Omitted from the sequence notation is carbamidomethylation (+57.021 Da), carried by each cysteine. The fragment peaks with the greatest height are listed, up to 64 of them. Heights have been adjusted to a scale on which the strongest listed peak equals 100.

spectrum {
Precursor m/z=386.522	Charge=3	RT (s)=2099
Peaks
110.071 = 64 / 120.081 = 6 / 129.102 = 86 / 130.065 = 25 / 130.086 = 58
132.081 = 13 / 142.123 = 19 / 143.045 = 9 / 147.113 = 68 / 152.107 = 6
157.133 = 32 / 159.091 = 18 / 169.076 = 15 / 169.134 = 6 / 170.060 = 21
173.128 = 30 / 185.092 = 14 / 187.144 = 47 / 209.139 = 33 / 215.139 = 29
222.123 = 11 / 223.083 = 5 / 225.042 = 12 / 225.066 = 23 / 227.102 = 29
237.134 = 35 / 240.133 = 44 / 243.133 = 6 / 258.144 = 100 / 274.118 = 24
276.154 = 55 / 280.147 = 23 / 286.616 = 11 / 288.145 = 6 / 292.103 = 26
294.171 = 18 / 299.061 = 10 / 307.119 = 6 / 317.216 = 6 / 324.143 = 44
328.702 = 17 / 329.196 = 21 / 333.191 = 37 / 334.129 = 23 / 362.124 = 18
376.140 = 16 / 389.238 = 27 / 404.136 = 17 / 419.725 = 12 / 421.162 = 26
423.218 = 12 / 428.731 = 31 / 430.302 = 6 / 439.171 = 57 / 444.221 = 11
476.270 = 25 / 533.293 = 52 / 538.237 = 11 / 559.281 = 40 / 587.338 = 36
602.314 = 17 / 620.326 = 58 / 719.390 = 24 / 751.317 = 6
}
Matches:
1. DWHVSGSIQ[Deamidated]K: 99%
Elemental formula: C51H76N14O17 | Share of listed intensity explained: 57% | Protein's organism: Homo sapiens
Assignments: y5-H2O 2+ at 258.144, y1-H2O at 129.102, y1 at 147.113, immonium H at 110.071, y1-NH3 at 130.086, y6 at 620.326, b3 at 439.171, y2 at 276.154, y5 at 533.293, int. WH at 324.143, int. HV at 237.134, int. HV-CO at 209.139, y8 2+ at 428.731, int. IQ[Deamidated]-CO at 215.139, y3 at 389.238, b3-H2O at 421.162, y4 at 476.270, y7 at 719.390, a2 at 274.118, immonium W at 159.091, y6-H2O at 602.314, y8-H2O 2+ at 419.725, b4 at 538.237, int. IQ[Deamidated] at 243.133, b7-H2O at 751.317

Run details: The biological source of the sample is Homo sapiens. Proteins were digested with trypsin. Fragmented using HCD.